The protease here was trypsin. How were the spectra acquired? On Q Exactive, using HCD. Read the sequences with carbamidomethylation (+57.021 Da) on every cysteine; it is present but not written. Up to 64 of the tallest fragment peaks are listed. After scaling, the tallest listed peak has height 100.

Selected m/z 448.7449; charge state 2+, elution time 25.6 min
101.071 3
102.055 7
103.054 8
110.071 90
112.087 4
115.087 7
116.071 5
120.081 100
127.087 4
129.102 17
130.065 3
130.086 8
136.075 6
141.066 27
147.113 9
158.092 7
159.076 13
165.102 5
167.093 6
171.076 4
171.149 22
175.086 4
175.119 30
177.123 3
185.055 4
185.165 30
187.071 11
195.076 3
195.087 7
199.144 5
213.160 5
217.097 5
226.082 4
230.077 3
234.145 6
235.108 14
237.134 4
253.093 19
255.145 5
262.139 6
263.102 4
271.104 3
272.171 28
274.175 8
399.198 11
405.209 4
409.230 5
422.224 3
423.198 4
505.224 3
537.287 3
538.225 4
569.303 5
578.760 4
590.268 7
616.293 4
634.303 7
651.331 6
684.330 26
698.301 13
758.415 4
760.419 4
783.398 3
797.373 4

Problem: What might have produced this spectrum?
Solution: LVDAVHDK
Conf.: 0.99

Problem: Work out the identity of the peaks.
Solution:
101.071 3 none
102.055 7 none
103.054 8 none
110.071 90 H immonium
112.087 4 none
115.087 7 none
116.071 5 none
120.081 100 none
127.087 4 none
129.102 17 y1-18
130.065 3 none
130.086 8 y1-17
136.075 6 none
141.066 27 none
147.113 9 y1
158.092 7 none
159.076 13 none
165.102 5 none
167.093 6 none
171.076 4 none
171.149 22 none
175.086 4 none
175.119 30 none
177.123 3 none
185.055 4 none
185.165 30 a2
187.071 11 none
195.076 3 none
195.087 7 none
199.144 5 none
213.160 5 b2
217.097 5 none
226.082 4 none
230.077 3 none
234.145 6 none
235.108 14 none
237.134 4 none
253.093 19 none
255.145 5 none
262.139 6 y2
263.102 4 none
271.104 3 none
272.171 28 none
274.175 8 none
399.198 11 y3
405.209 4 none
409.230 5 none
422.224 3 none
423.198 4 internal-DAVH
505.224 3 none
537.287 3 none
538.225 4 none
569.303 5 y5
578.760 4 none
590.268 7 none
616.293 4 none
634.303 7 none
651.331 6 none
684.330 26 y6
698.301 13 none
758.415 4 none
760.419 4 none
783.398 3 y7
797.373 4 none

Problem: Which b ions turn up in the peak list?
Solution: b2.

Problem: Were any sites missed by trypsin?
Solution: No missed sites.

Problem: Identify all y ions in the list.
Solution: y1, y2, y3, y5, y6 and y7.

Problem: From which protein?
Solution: alpha-glucosidase (Bma-atgp-2, A0A0H5SMG8), residues 293 to 300.